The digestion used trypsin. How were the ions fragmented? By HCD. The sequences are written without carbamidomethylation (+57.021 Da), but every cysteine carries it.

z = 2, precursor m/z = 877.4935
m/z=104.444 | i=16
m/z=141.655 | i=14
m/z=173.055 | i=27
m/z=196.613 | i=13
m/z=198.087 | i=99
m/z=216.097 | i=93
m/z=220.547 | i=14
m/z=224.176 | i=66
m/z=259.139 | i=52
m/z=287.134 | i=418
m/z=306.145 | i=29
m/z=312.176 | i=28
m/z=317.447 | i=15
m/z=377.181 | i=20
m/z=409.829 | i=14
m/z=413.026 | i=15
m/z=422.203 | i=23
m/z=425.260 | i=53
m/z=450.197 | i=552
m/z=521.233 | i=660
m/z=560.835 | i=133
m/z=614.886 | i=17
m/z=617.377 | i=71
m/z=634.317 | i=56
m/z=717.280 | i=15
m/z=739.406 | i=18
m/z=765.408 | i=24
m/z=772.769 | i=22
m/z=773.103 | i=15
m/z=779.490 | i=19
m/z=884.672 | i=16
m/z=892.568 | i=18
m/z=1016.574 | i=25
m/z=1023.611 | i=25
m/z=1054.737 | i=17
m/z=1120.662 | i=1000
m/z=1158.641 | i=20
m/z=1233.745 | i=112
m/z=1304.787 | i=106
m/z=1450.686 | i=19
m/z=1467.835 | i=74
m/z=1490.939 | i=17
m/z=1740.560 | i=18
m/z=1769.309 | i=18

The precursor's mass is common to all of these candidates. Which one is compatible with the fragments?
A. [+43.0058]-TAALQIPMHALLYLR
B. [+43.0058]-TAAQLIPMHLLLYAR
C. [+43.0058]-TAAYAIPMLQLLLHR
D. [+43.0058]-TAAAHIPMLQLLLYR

Which one? C, [+43.0058]-TAAYAIPMLQLLLHR. Count of matched b and y ions: 4 for A, 4 for B, 16 for C and 3 for D.

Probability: 99%
Fragment annotation: 1120.662 [y9] | 521.233 [b5] | 450.197 [b4] | 287.134 [b3] | 560.835 [y9²⁺] | 1233.745 [y10] | 1304.787 [y11] | 198.087 [b2-H2O] | 216.097 [b2] | 1467.835 [y12] | 617.377 [y10²⁺] | 634.317 [b6] | 425.260 [y3] | 259.139 [a3] | 306.145 [internal AAY] | 312.176 [y2] | 1023.611 [y8] | 422.203 [a4] | 377.181 [internal AAYA] | 779.490 [y6] | 892.568 [y7]